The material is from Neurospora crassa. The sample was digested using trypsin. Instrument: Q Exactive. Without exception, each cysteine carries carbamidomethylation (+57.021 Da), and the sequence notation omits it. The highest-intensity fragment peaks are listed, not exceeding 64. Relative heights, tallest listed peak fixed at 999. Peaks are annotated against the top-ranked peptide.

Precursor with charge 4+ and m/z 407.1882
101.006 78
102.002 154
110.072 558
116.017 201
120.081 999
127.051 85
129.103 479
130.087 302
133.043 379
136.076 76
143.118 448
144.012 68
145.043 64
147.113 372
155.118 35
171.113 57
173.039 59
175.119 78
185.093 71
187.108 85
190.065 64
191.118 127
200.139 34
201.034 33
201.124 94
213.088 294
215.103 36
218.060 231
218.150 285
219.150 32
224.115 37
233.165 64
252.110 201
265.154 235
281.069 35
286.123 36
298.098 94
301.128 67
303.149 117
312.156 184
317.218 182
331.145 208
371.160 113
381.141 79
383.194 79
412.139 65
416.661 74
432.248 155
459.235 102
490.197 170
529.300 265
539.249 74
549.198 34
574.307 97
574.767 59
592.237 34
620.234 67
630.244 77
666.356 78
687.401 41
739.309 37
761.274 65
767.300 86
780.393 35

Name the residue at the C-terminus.
It is lysine (K).

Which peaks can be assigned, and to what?
  147.113 y1
  218.150 y2
  317.218 y3
  432.248 y4
  529.300 y5
  265.154 y5++
  666.356 y6
  780.393 y7
  459.235 y8++
  539.249 y9++
  574.767 y10++
  218.060 b2
  331.145 b3
  129.103 y1-H2O
  130.087 y1-NH3
  200.139 y2-H2O
  201.124 y2-NH3
  133.043 a1
  190.065 a2
  303.149 a3
  143.118 int GI-CO
  171.113 int GI
  185.093 int PD-CO
  187.108 int DV-CO
  213.088 int PD
  215.103 int DV
  224.115 int HN-CO
  252.110 int HN
  298.098 int CH
  312.156 int PDV
  383.194 int PDVA
  412.139 int CHN
  549.198 int CHNH
  110.072 immonium H
  120.081 immonium F

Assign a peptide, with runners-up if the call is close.
CGIFACHNHPDVAK
Chance of being right: 99%

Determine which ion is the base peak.
m/z 120.081 = immonium F; the immonium ion of phenylalanine.

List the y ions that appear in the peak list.
y1, y2, y3, y4, y5, y6, y7, y8, y9 and y10.

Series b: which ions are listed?
b2 and b3.